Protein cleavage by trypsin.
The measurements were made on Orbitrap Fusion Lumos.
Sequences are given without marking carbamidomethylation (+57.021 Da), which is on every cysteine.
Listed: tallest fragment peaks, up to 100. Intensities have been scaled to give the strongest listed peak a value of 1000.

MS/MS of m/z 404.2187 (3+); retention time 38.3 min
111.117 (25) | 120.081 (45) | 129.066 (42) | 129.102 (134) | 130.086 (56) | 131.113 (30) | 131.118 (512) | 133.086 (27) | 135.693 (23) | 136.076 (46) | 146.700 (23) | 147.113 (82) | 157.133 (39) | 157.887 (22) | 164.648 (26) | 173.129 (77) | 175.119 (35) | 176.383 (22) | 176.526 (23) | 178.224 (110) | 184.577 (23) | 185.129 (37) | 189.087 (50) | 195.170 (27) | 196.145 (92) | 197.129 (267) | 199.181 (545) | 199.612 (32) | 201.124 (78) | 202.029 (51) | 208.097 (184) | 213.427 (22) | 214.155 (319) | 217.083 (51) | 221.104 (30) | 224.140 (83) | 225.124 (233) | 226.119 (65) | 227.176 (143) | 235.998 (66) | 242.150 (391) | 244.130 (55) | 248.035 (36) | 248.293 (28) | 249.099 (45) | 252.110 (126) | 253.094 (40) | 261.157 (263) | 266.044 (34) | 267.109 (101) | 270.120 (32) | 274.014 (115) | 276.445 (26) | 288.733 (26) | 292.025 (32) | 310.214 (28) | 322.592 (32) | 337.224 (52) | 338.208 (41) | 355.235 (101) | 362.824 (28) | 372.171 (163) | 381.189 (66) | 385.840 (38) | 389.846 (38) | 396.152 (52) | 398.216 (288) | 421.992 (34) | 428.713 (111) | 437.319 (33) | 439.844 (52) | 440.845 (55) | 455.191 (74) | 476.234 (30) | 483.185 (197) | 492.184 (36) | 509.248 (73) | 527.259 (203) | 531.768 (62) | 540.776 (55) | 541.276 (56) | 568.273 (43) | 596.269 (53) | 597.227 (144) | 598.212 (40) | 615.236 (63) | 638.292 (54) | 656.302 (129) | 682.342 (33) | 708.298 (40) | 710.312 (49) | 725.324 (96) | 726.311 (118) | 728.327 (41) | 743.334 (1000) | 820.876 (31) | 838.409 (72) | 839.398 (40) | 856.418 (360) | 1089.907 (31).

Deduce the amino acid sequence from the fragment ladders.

Precursor neutral mass is 1209.634 Da (m/z 404.2187, charge state 3+).

y series, reading in from the C-terminus, initial value water plus a proton (19.018):
y1 147.113: +128.095 = K
y2 261.157: +114.044 = N
y3 398.216: +137.059 = H
y4 527.259: +129.043 = E
y5 656.302: +129.043 = E
y6 743.334: +87.032 = S
y7 856.418: +113.084 = L/I
What remains between the final y ion and the whole peptide (MH+)? 354.22 = an unread stretch

Here is the b series, read from the N-terminus and starting from a proton (1.007):
b2 242.150: +241.143 = a gap that may be L/I + Q (this step gives no order)
b3 355.235: +113.085 = L/I

So far the sequence reads [gap 241.143]LLSEEHNK, with masses in place of the unread parts. L = Leu or Ile.

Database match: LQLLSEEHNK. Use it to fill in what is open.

- LQ: calculated 241.143, observed 241.143
Its calculated mass is 1209.635 Da, and the precursor gives 1209.634.

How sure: 0.99
Fragment annotation: y1 147.113; y2 261.157; y3 398.216; y3²⁺ 199.612; y4 527.259; y5 656.302; y6 743.334; y6²⁺ 372.171; y7 856.418; y7²⁺ 428.713; b2 242.150; b3 355.235; y1-H2O 129.102; y1-NH3 130.086; y2-NH3 244.130; y3-NH3 381.189; y4-H2O 509.248; y5-H2O 638.292; y6-H2O 725.324; y6-NH3 726.311; y7-H2O 838.409; y7-NH3 839.398; y9-NH3²⁺ 540.776; b2-H2O 224.140; b2-NH3 225.124; b3-H2O 337.224; b3-NH3 338.208; a2 214.155; internal LS-CO 173.129; internal SE-CO 189.087; internal LL-CO 199.181; internal LS 201.124; internal SE 217.083; internal LL 227.176; internal EH-H2O 249.099; internal HN 252.110; internal EH 267.109; internal EEH 396.152; internal SEEH 483.185; y9-NH3²⁺+i 541.276